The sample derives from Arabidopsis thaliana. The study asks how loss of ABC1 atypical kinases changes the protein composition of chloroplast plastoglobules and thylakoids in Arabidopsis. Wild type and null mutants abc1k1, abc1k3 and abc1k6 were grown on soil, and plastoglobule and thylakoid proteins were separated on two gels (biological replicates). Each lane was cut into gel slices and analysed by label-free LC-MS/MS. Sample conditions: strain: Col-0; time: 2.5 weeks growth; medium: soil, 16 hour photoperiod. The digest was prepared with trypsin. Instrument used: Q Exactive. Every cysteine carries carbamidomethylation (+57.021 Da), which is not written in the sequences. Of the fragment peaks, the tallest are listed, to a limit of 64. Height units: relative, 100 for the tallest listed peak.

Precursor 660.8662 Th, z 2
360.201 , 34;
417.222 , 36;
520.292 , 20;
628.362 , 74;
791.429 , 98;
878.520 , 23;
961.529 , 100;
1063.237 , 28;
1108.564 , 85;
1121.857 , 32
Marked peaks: none made
Ranking: unidentified
Neutral mass: 1319.718 Da